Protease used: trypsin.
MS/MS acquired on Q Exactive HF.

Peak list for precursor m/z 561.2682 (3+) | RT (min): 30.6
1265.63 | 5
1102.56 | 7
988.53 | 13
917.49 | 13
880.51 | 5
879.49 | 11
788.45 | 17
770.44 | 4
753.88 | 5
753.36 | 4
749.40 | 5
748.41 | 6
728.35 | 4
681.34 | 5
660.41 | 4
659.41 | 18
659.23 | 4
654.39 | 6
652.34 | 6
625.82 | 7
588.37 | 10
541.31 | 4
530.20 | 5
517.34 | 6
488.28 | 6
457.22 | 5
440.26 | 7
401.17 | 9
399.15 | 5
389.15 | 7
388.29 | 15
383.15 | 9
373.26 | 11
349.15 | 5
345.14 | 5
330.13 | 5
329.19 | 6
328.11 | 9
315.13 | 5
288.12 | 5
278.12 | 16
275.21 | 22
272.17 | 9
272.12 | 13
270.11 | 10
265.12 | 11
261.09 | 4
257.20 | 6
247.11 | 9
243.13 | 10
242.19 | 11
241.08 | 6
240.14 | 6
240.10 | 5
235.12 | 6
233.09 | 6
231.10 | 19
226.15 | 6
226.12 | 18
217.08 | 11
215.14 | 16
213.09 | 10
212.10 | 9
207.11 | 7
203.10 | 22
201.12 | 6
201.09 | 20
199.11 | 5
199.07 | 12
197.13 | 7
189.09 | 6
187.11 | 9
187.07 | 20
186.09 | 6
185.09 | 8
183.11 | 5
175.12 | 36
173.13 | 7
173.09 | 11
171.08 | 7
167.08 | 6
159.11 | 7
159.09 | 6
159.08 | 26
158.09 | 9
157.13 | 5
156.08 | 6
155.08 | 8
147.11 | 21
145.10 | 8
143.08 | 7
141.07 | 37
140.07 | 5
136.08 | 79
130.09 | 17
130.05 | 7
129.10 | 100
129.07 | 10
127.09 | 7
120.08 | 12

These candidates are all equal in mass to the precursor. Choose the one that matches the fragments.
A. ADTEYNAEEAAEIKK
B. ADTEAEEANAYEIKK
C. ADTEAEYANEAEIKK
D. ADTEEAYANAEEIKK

Choose A, ADTEYNAEEAAEIKK.

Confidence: 99%
Fragment ions: 147.11 -> y1; 275.21 -> y2; 388.29 -> y3; 517.34 -> y4; 588.37 -> y5; 659.41 -> y6; 788.45 -> y7; 917.49 -> y8; 988.53 -> y9; 1102.56 -> y10; 1265.63 -> y11; 187.07 -> b2; 288.12 -> b3; 129.10 -> y1-H2O; 130.09 -> y1-NH3; 257.20 -> y2-H2O; 770.44 -> y7-H2O; 270.11 -> b3-H2O; 399.15 -> b4-H2O; 159.08 -> a2; 272.12 -> internal-EAA; 315.13 -> internal-NAE; 330.13 -> internal-AEE; 349.15 -> internal-YNA; 401.17 -> internal-AEEA; 136.08 -> immonium Y